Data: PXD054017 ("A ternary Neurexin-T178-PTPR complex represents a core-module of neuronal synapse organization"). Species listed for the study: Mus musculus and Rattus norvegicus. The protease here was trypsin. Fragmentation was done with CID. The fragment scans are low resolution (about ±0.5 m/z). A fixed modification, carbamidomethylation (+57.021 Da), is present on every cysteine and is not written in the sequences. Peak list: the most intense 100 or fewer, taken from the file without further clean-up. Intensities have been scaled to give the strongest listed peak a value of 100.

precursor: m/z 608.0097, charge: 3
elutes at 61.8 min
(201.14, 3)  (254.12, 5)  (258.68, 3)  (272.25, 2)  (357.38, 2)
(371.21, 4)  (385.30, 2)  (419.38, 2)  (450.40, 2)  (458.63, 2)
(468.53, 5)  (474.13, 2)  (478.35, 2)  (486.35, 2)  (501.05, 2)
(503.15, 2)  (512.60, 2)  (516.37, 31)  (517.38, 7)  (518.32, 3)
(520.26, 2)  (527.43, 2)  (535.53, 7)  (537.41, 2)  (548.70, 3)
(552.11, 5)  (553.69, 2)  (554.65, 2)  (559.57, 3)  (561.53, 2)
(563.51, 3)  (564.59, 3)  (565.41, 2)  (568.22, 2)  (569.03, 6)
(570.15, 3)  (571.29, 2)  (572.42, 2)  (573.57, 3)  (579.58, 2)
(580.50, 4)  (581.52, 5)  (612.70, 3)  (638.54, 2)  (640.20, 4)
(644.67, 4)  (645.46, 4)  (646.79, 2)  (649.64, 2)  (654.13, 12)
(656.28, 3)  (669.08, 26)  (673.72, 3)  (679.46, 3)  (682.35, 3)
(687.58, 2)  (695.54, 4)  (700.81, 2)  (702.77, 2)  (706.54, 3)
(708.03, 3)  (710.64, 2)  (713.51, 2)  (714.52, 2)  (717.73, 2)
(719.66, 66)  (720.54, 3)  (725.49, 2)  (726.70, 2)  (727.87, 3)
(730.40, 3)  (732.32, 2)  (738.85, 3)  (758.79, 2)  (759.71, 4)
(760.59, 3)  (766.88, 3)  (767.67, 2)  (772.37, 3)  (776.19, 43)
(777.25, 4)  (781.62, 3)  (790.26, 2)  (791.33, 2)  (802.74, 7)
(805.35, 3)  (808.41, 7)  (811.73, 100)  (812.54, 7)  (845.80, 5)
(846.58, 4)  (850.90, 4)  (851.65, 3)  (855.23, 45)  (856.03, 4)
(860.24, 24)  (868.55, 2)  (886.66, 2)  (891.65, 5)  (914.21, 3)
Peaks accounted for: y4 516.37; y6 808.41; y11^2 669.08; y12^2 719.66; y13^2 776.19; y14^2 811.73; y15^2 855.23; b2 201.14; b3 272.25; b5 486.35; b12^2 654.13; y4 isotope 517.38
Likeliest peptide: LSALTLSTVKYEPPFR
Assignment confidence: 99%
Modified residues: none
Intensity explained: 55%
Measured neutral mass: 1821.007 Da
Residues whose order the peaks leave open: L6-K10, Y11-E12, P13-R16